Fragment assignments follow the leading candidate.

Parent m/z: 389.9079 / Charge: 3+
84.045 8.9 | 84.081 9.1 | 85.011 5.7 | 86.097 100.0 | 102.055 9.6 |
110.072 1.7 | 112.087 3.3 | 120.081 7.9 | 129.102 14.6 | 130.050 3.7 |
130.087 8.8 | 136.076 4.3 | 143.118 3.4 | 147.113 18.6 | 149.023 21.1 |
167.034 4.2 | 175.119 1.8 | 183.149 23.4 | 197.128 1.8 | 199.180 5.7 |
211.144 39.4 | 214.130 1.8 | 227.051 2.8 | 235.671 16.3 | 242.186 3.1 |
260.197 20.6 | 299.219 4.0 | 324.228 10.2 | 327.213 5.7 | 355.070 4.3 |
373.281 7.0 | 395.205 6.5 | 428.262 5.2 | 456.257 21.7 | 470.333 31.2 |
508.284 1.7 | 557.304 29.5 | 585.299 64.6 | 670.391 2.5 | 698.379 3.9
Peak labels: [(84.045, "imm(E-18)"), (84.081, "imm(K-17)"), (86.097, "imm(L/I)"), (102.055, "imm(E)"), (112.087, "imm(R-17)"), (129.102, "y1-18"), (130.087, "y1-17"), (147.113, "y1"), (183.149, "internal IP-28"), (211.144, "internal IP"), (214.130, "b1"), (235.671, "y4^2"), (242.186, "y2-18"), (260.197, "y2"), (299.219, "a2"), (324.228, "internal IPL"), (327.213, "b2"), (373.281, "y3"), (428.262, "a3"), (456.257, "b3"), (470.333, "y4"), (557.304, "a4"), (585.299, "b4"), (670.391, "a5"), (698.379, "b5")]
Top candidate: [+57.0215]-RLEEIPLIK
P(correct): 0.85
Elemental formula: C53H94N14O15
Calculated monoisotopic mass: 1166.7023 Da
Intensity explained: 86%
Bond coverage: 8 of 8
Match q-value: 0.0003

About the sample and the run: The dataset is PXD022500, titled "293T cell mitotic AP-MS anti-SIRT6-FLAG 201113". In terms of species, the sample is from Homo sapiens. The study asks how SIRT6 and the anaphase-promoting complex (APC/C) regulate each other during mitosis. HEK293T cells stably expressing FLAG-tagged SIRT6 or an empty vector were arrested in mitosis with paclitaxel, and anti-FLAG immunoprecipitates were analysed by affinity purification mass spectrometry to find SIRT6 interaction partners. Digest: trypsin. Spectra were acquired by HCD fragmentation; the instrument was Q Exactive HF.